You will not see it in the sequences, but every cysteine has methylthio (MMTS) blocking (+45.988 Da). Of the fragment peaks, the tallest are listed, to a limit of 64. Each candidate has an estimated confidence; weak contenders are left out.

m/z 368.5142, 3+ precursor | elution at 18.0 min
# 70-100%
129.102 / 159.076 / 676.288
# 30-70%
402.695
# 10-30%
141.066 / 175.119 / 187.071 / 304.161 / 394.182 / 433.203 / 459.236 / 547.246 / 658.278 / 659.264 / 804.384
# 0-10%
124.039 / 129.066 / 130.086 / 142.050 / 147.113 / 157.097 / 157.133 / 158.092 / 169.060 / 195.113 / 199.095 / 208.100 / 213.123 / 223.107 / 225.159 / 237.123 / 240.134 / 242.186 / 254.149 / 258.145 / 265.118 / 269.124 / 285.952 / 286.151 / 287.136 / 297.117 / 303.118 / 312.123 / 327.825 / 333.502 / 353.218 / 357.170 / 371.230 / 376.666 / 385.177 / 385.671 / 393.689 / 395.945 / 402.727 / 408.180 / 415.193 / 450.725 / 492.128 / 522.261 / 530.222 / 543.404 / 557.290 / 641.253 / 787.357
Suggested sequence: DALKENEER, 99%
Elemental formula: C44H74N14O19
Theoretical neutral mass: 1102.5255 Da
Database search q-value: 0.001
Precursor neutral mass: 1102.521 Da
Assignments: 158.09: y1-NH3; 159.08: a2; 169.06: b2-H2O; 175.12: y1; 187.07: b2; 208.10: y3-H2O++; 240.13: int KE-H2O; 242.19: int LK; 258.15: int KE; 265.12: y4-H2O++; 286.15: y2-H2O; 287.14: y2-NH3; 304.16: y2; 353.22: int LKE-H2O; 371.23: int LKE; 393.69: y6-H2O++; 394.18: y6-NH3++; 402.70: y6++; 415.19: y3-H2O; 433.20: y3; 450.73: y7-NH3++; 459.24: y7++; 530.22: y4-NH3; 547.25: y4; 557.29: b5; 658.28: y5-H2O; 659.26: y5-NH3; 676.29: y5; 787.36: y6-NH3; 804.38: y6

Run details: The biological material was derived from Marchantia polymorpha. Proteolysis was carried out with trypsin. Measured on Orbitrap Exploris 480 (HCD).